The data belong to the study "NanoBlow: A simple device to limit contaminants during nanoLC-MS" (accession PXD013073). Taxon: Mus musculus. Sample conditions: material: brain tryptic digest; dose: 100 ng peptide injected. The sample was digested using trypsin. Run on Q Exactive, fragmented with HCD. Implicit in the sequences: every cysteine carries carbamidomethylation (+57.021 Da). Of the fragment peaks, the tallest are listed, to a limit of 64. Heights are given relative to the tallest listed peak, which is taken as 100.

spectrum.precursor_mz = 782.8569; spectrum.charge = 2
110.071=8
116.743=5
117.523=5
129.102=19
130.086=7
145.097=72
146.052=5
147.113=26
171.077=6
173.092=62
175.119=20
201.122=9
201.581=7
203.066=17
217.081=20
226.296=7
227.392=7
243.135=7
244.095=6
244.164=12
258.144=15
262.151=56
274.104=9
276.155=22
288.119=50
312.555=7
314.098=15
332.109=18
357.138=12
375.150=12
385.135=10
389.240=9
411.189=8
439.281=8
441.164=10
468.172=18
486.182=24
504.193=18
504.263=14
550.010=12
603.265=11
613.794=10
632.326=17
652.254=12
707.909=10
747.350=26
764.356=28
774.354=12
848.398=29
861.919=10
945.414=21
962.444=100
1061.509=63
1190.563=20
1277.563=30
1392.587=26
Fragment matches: y1 at 147.113 | y2 at 276.155 | y3 at 389.240 | y4 at 504.263 | y5 at 632.326 | y6 at 747.350 | y7 at 848.398 | y8 at 962.444 | y9 at 1061.509 | y10 at 1190.563 | b2 at 173.092 | b3 at 288.119 | b4 at 375.150 | b5 at 504.193 | b6 at 603.265 | y1-H2O at 129.102 | y1-NH3 at 130.086 | y2-H2O at 258.144 | y8-NH3 at 945.414 | b4-H2O at 357.138 | b5-H2O at 486.182 | a2 at 145.097 | internal-DS at 203.066 | internal-SE at 217.081 | internal-IE at 243.135 | internal-ADS at 274.104 | internal-DSE-H2O at 314.098 | internal-DSE at 332.109
Proposed sequence: TADSEVNTDQDIEK (very high)
Molecular formula: C62H101N17O30 | Monoisotopic mass: 1563.6900 Da | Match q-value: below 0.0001 | Taxon: Mus musculus | Precursor neutral mass: 1563.699 Da | Order not shown by the fragments: T1-A2